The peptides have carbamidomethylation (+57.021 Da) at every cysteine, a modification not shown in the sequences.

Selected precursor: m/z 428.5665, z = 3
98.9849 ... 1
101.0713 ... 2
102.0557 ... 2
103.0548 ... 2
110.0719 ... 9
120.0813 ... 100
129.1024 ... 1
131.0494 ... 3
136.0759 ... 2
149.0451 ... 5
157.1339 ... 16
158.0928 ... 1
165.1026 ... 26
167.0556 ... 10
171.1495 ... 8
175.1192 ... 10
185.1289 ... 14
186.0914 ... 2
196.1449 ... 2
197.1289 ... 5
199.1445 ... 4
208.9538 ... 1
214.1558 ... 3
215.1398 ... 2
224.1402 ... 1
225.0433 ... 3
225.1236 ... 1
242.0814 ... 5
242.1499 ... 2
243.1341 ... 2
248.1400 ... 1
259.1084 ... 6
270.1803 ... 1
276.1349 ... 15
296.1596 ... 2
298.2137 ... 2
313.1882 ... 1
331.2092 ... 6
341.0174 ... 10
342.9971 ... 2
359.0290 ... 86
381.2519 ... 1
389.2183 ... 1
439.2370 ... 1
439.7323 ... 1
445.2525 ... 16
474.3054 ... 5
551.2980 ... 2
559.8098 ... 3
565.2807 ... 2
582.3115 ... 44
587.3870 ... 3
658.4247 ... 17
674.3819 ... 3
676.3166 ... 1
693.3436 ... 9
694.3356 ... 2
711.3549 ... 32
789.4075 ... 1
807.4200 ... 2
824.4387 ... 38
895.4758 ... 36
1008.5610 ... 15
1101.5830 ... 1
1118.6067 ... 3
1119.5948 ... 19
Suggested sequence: FQLALEHNGVR
Confidence: very strong, 99%
Modified residues: none
Elemental formula: C57H90N18O16
Calculated mass: 1282.6782 Da
Precursor error: -0.4 ppm
Share of listed intensity explained: 65%
Bonds covered: 8 of 10
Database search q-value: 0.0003
Neutral mass: 1282.678 Da
Order not fixed by the main ion series: F1-Q2, G9-V10
Peak assignments: y1 (175.1192), y3 (331.2092), y4 (445.2525), y5 (582.3115), y6 (711.3549), y7 (824.4387), y8 (895.4758), y9 (1008.5610), b2 (276.1349), b3 (389.2183), y1-NH3 (158.0928), y5-NH3 (565.2807), y6-H2O (693.3436), y8-H2O++ (439.2370), y8-NH3++ (439.7323), y10-H2O (1118.6067), y10-NH3 (1119.5948), y10-H2O++ (559.8098), b2-NH3 (259.1084), a2 (248.1400), internal LA-CO (157.1339), internal LA (185.1289), internal QL-CO (214.1558), internal LE-CO (215.1398), internal LE-H2O (225.1236), internal QL (242.1499), internal LE (243.1341), internal LAL (298.2137), internal QLA (313.1882), Q immonium (101.0713), E immonium (102.0557), H immonium (110.0719), F immonium (120.0813)

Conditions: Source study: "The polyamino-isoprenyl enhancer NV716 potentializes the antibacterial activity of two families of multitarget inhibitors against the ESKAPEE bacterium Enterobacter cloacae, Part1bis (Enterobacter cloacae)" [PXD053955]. The analysed material came from Enterobacter cloacae. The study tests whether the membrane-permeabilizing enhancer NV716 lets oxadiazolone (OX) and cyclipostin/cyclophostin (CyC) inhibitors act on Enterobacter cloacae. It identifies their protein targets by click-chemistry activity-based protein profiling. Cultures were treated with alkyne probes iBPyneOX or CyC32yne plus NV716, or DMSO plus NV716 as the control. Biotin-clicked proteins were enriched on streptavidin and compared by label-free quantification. Sample details: strain: ATCC 23355; material: cell lysate; extract: streptavidin enrichment of click-labelled proteins. The protease used was trypsin. The instrument was Q Exactive Plus. Charge deconvolution was applied to those fragments whose charge was readable.